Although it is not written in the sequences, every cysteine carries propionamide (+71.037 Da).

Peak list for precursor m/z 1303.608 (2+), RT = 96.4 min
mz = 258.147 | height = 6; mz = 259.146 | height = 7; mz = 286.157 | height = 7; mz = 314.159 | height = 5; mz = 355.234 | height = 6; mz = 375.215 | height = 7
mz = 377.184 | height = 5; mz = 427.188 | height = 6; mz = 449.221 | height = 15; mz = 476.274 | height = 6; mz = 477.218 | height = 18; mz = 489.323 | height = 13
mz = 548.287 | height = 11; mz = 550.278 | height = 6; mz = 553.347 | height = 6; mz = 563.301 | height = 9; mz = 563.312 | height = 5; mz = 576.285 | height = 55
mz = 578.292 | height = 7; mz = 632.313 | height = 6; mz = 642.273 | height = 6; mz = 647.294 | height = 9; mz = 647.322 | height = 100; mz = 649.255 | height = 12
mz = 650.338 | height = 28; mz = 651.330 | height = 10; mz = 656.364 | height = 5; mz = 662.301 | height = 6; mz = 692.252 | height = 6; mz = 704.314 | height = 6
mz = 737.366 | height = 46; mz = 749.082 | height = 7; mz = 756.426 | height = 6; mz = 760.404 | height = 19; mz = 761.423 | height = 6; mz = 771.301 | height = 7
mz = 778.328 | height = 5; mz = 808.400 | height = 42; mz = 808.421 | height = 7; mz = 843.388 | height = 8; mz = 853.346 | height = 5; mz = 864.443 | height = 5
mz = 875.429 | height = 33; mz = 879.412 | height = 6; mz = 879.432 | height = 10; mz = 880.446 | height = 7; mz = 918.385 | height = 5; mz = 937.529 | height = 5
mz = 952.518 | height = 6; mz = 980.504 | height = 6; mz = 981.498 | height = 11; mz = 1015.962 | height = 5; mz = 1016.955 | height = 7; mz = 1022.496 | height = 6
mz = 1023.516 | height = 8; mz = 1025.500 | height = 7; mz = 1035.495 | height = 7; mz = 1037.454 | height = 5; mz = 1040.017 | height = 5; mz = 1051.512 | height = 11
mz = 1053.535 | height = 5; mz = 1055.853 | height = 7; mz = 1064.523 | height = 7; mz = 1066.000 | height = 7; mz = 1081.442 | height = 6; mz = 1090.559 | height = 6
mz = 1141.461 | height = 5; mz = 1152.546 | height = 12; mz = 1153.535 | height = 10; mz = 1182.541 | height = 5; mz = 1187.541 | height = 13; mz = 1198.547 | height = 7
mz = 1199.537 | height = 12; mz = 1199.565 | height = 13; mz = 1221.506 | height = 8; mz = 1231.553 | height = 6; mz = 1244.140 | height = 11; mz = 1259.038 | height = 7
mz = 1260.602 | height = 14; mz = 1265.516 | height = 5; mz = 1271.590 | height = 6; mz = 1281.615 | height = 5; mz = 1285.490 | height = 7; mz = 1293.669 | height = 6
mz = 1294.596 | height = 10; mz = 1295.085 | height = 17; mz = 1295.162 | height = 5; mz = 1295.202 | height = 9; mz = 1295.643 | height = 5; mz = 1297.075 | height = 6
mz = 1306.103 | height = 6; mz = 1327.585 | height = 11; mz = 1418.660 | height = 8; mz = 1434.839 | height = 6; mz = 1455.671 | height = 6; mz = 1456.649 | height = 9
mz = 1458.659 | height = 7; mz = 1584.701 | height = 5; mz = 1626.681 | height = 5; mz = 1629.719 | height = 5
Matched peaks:
- y4, 476.274
- y5, 563.301
- y6, 650.338
- y7, 737.366
- y8, 808.400
- y9, 879.432
- y10, 980.504
- y11, 1051.512
- y12, 1198.547
- y13, 1327.585
- y14, 1455.671
- y15, 1584.701
- y19^2, 1015.962
- b2, 314.159
- b3, 477.218
- b4, 576.285
- b5, 647.322
- b6, 760.404
- b7, 875.429
- b8, 1022.496
- y2-18, 258.147
- y6-18, 632.313
- a2, 286.157
- a3, 449.221
- a4, 548.287
- precursor-18^2, 1294.596
- precursor-17^2, 1295.085
Possible identities: {"(+26)-LCYVALDFEQEM(ox)ATAASSSSLEK": 0.90}
Calculated mass: 2605.1928 Da; Intensity explained: 50%; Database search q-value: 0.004; Order not fixed by the main ion series: L1-C2, S20-K23

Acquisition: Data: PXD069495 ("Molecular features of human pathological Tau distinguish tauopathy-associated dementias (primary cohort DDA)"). This one is from Homo sapiens. The sample: material: cerebral cortex; clinical group: chronic traumatic encephalopathy; extract: sarkosyl-insoluble fraction. Proteins were subjected to digestion with trypsin. Measurements were performed with timsTOF Pro as the instrument.